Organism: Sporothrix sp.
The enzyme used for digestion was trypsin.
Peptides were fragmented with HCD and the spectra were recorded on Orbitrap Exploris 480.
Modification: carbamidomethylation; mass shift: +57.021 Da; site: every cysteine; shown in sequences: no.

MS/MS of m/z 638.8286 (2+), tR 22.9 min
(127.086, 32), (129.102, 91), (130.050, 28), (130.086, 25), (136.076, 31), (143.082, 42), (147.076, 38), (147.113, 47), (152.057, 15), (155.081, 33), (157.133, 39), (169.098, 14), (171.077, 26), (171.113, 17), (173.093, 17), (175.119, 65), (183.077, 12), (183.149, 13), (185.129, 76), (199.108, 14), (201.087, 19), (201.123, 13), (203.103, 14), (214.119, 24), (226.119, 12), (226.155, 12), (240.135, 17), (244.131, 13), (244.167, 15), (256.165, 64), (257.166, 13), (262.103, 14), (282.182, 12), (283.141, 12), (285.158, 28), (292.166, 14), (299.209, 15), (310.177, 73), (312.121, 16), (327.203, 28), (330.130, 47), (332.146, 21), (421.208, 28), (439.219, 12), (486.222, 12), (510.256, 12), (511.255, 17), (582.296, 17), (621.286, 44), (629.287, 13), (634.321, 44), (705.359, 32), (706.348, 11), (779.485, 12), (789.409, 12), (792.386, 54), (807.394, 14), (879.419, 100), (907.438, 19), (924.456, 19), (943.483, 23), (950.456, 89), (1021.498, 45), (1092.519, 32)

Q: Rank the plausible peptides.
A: LAAAASSATATADR
ID confidence: almost certain

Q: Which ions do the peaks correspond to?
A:
175.119,y1
634.321,y6
705.359,y7
792.386,y8
879.419,y9
950.456,y10
1021.498,y11
511.255,y11++
1092.519,y12
582.296,y13++
185.129,b2
256.165,b3
327.203,b4
157.133,a2
299.209,a4
214.119,AAA internal
226.119,ATA-H2O internal
244.131,ATA internal
285.158,AAAA internal

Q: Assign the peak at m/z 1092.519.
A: The ion y12 accounts for m/z 1092.519: the last 12 residues (AAASSATATADR), charge 1+.

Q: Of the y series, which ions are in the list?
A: y1, y6, y7, y8, y9, y10, y11, y12 and y13.